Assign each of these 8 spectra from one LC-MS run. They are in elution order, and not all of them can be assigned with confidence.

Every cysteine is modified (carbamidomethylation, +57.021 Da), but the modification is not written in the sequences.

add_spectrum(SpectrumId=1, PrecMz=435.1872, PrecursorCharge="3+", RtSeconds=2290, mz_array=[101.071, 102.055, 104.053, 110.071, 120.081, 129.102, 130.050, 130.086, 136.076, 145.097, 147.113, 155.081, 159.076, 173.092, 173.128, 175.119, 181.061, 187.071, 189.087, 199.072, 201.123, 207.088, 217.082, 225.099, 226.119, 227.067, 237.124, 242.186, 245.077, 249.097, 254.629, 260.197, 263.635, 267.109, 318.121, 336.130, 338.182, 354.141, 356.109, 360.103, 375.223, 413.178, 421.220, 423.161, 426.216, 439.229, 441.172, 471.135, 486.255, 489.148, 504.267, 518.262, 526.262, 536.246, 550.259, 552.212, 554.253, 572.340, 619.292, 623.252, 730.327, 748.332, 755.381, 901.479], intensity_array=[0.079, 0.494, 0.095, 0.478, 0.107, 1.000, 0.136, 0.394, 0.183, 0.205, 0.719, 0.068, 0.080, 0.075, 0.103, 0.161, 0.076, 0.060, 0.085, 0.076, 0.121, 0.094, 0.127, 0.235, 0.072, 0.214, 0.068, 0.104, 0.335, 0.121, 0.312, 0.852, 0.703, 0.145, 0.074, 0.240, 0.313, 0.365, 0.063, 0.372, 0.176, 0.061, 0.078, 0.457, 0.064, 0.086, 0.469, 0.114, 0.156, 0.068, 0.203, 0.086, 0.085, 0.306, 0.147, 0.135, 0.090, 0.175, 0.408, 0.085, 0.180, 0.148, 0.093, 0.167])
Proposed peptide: HDNQGAMPDYR
Conf.: 80%
Other candidates: ESM(ox)GYSEEDIK - 10%
Another sequence also explains some of the peaks.
Fragment matches (best match):
101.07  imm(Q)
104.05  imm(M)
110.07  imm(H)
136.08  imm(Y)
175.12  y1
225.10  a2
338.18  y2
550.26  y4
552.21  b5
623.25  b6

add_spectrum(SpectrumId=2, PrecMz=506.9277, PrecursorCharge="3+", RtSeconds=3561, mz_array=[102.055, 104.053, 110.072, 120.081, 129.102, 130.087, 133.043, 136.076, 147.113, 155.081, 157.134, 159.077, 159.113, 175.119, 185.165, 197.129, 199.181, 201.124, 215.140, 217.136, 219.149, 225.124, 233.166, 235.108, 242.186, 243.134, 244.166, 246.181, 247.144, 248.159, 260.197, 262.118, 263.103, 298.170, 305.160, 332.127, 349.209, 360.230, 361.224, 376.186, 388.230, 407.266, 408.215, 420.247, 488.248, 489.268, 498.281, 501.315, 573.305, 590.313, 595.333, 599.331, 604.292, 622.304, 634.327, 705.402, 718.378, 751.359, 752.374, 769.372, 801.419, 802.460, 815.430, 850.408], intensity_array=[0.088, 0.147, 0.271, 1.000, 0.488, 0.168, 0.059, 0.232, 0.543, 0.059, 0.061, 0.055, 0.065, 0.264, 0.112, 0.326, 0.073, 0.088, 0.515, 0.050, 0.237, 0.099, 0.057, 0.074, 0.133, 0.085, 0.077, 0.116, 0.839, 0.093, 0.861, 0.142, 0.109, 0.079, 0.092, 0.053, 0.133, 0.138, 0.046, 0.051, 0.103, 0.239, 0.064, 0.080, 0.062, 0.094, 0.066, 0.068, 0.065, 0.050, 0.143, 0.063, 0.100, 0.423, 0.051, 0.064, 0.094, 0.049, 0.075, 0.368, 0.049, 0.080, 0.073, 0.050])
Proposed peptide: KIAEMMPGASGAEVK
Conf.: 90%
Other candidates: none found
Modifications: none
Elemental formula: C64H111N17O21S2
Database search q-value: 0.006
Fragment matches:
102.06  imm(E)
104.05  imm(M)
129.10  y1-H2O
130.09  y1-NH3
147.11  y1
242.19  b2
246.18  y2
408.22  y9++
573.31  b5
590.31  y6
718.38  y8
815.43  y9
Likely also present: ELFDSATTK, charge 2, m/z 506.25; its peaks: b2 243.13, y2 248.16, y3 349.21, y4 420.25, y6 622.30, y7 769.37

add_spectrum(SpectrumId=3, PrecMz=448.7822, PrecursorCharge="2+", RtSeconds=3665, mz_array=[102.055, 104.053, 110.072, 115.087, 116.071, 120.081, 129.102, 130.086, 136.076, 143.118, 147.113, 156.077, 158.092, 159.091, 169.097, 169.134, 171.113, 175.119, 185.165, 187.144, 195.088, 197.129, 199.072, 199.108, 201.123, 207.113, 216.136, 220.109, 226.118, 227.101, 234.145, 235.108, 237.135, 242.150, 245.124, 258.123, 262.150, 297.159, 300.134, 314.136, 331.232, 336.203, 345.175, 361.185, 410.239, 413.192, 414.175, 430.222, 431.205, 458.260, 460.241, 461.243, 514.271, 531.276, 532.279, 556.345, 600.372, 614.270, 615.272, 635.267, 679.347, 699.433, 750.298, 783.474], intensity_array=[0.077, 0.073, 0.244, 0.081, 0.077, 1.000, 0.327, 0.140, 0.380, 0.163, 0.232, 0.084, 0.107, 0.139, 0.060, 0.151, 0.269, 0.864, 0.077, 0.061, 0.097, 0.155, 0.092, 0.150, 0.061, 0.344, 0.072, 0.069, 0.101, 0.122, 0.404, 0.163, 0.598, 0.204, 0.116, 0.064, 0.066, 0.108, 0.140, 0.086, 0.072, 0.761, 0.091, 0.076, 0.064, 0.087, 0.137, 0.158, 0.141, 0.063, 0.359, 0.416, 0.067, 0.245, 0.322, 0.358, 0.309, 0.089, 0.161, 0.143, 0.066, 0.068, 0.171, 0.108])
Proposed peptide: LGAVPQALK
Conf.: 90%
Other candidates: none found
Modifications: none
Elemental formula: C41H73N11O11
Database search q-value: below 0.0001
Fragment matches:
129.10  y1-H2O
130.09  y1-NH3
143.12  a2
147.11  y1
171.11  b2
242.15  b3
331.23  y3
556.35  y5
783.47  y8

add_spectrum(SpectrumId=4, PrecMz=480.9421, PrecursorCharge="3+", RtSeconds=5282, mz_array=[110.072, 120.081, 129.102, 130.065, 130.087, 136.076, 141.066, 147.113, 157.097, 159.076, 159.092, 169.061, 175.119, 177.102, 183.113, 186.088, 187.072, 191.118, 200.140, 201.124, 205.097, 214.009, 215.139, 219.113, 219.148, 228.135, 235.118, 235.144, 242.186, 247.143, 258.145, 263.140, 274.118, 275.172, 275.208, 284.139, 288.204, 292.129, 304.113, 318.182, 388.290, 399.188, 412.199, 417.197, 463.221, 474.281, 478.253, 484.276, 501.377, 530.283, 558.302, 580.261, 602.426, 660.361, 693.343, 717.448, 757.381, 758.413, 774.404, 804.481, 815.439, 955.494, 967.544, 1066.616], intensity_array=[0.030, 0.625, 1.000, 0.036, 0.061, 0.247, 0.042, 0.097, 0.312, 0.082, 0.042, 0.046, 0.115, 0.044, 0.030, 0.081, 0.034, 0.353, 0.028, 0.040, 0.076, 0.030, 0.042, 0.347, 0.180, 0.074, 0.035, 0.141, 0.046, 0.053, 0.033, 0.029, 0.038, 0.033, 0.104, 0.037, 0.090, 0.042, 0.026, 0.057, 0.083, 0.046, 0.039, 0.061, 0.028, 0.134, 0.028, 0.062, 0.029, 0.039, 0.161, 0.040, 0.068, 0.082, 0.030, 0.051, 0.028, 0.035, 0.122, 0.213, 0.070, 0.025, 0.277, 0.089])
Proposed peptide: GVAFVYSDTLLKK
Conf.: 99%
Other candidates: none found
Modifications: none
Elemental formula: C68H109N15O19
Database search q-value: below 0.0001
Fragment matches:
120.08  imm(F)
129.10  a2
130.09  y1-NH3
136.08  imm(Y)
147.11  y1
157.10  b2
191.12  AF-CO internal
200.14  a3
215.14  TL internal
219.11  AF internal
219.15  FV-CO internal
228.14  b3
235.14  VY-CO internal
242.19  LK internal
247.14  FV internal
263.14  VY internal
275.21  y2
304.11  SDT internal
318.18  VAF internal
388.29  y3
417.20  SDTL internal
484.28  y8++
501.38  y4
602.43  y5
717.45  y6
804.48  y7
967.54  y8
1066.62  y9
Likely also present: FGSLPWQK, charge 2, m/z 481.76; its peaks: b2 205.10, y2 275.17, b3 292.13, y4 558.30, y6 758.41, y7 815.44

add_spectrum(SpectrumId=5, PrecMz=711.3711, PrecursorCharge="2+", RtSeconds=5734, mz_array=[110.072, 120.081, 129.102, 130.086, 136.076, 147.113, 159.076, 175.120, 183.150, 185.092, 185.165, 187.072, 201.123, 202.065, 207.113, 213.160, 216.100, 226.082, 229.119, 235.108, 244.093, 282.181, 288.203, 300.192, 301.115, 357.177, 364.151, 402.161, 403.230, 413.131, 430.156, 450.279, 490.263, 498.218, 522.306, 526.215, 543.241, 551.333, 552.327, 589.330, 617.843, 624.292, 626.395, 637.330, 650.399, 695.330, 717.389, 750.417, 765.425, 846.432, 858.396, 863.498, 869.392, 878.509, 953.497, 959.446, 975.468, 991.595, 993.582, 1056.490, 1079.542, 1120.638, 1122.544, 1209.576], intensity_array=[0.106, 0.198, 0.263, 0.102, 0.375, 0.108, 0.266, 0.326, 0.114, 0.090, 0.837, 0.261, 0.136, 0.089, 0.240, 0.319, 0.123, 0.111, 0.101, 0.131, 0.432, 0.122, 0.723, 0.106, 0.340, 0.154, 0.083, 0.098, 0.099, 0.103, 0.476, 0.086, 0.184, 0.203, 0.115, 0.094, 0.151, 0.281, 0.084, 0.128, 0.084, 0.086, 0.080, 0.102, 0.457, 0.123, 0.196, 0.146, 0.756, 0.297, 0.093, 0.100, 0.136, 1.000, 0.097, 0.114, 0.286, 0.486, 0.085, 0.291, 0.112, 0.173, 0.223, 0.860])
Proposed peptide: VISFEEQVSDIR
Conf.: 90%
Other candidates: none found
Modifications: none
Elemental formula: C62H100N16O22
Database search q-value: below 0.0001
Fragment matches:
120.08  imm(F)
175.12  y1
185.17  a2
213.16  b2
282.18  b3-H2O
288.20  y2
300.19  b3
357.18  EQV internal
364.15  SFE internal
403.23  y3
490.26  y4
589.33  y5
717.39  y6
846.43  y7
975.47  y8
1122.54  y9
1209.58  y10

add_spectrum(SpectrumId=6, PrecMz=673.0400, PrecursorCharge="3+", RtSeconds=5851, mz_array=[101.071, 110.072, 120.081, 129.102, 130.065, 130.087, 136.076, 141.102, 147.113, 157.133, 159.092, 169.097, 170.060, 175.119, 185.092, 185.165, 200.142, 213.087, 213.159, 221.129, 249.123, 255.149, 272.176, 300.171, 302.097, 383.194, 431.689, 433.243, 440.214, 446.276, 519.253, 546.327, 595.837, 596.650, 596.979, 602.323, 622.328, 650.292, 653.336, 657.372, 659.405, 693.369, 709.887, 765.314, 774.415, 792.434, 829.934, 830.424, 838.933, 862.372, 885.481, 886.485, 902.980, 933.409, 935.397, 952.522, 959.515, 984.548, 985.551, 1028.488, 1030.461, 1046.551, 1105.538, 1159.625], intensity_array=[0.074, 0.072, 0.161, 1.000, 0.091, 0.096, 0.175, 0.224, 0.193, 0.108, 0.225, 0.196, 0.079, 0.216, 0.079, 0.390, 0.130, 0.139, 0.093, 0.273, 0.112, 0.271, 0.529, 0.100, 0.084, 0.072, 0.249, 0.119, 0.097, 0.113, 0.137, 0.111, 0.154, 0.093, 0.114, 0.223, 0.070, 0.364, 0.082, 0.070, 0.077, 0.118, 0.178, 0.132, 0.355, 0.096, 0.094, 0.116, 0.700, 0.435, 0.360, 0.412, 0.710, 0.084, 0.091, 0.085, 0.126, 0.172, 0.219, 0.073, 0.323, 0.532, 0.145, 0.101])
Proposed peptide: LVKEELDRLEVAANVYR
Conf.: 99%
Other candidates: none found
Modifications: none
Elemental formula: C89H149N25O28
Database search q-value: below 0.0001
Fragment matches:
136.08  imm(Y)
175.12  y1
185.17  a2
213.16  b2
300.17  b5++
595.84  y10++
602.32  y15+++
622.33  y5
693.37  y6
709.89  y12++
774.42  y13++
792.43  y7
829.93  y14-H2O++
830.42  y14-NH3++
838.93  y14++
902.98  y15++
952.52  y16++
Likely also present: KGFIGPGIDVPAPDMGTGER, charge 3, m/z 672.01; its peaks: b4 446.28, y5 519.25, y6 650.29, b7 657.37, y7 765.31, y8 862.37, b9 885.48, y9 933.41, b10 984.55, y10 1030.46

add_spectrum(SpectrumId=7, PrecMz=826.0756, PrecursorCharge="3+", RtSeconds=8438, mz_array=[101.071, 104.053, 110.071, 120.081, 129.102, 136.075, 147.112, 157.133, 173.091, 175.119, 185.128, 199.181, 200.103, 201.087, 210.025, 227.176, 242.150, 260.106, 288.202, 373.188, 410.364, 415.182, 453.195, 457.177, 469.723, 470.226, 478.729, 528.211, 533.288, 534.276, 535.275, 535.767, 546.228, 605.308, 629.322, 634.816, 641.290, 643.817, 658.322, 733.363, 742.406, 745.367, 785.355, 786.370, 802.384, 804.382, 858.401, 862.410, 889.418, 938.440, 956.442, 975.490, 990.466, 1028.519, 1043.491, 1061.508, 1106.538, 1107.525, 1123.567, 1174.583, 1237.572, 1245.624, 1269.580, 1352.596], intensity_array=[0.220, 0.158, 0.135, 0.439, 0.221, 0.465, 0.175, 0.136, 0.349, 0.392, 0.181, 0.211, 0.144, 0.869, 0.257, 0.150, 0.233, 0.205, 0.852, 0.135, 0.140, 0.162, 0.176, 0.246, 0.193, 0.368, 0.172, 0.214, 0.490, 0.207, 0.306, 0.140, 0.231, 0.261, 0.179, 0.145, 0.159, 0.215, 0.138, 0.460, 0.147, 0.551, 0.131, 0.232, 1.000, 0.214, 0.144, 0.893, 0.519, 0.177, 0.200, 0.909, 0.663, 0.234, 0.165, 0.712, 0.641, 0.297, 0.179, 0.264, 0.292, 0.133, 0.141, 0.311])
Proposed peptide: QM(ox)VDAIGASTLQAIATSGPDMQVR
Conf.: 90%
Other candidates: none found
Modifications: oxidation on M2
Elemental formula: C102H174N30O37S2
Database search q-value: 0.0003
Fragment matches:
101.07  a1
104.05  imm(M)
175.12  y1
242.15  AIG internal
373.19  y6++
533.29  y4
745.37  y6
785.36  b8-NH3
802.38  b8
889.42  b9
990.47  b10
1043.49  y10-H2O
1061.51  y10
1174.58  y11
1245.62  y12

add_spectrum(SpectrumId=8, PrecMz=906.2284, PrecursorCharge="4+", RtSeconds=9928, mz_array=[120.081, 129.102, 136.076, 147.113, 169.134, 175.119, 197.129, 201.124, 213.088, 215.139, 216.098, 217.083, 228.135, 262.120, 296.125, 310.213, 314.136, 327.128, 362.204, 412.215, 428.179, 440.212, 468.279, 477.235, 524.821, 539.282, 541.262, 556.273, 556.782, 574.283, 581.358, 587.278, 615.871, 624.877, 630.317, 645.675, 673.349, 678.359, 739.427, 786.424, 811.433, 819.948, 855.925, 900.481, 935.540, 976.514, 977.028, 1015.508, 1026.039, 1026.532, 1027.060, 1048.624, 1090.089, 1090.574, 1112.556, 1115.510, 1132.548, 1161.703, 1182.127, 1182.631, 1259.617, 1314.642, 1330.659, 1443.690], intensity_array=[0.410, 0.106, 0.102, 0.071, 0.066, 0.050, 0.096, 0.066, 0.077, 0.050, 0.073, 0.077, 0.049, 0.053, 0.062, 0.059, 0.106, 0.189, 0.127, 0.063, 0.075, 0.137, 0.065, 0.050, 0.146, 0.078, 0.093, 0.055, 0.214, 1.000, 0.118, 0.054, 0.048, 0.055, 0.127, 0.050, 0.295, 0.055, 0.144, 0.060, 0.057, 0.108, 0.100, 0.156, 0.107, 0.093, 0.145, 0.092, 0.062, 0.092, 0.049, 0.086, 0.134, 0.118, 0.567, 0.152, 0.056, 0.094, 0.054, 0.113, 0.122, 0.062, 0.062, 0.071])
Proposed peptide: KM(ox)HFNVPVLLSELNPTDVQLAFPDNIVPDSQK
Conf.: 90%
Other candidates: none found
Modifications: oxidation on M2
Elemental formula: C163H257N41O50S
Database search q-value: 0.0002
Fragment matches:
120.08  imm(F)
129.10  y1-H2O
147.11  y1
169.13  VP-CO internal
197.13  VP internal
201.12  LS internal
213.09  PD internal
216.10  SQ internal
217.08  SE internal
228.14  LN internal
262.12  FN internal
296.13  PTD-H2O internal
310.21  PVL internal
314.14  PTD internal
327.13  PDN internal
362.20  y3
428.18  NPTD internal
440.21  PDNI internal
477.24  y4
539.28  PDNIV internal
541.26  PTDVQ internal
556.27  y5-H2O
556.78  y10++
574.28  y5
630.32  y11++
673.35  y6
786.42  y7
811.43  b14-NH3++
819.95  b14++
900.48  y8
976.51  b17++
1015.51  y9
1026.04  b18++
1026.53  b18++ isotope
1112.56  y10
1182.13  b21++
1182.63  b21++ isotope
1259.62  y11
1330.66  y12

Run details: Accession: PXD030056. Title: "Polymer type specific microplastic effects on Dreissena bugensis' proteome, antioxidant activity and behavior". The sample analysed here came from Dreissena rostriformis bugensis. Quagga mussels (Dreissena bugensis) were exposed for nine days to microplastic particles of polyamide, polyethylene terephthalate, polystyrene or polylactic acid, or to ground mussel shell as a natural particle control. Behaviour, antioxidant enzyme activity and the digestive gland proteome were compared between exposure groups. Sample conditions: material: digestive gland. The peptides result from digestion with trypsin. Instrument | Q Exactive HF-X.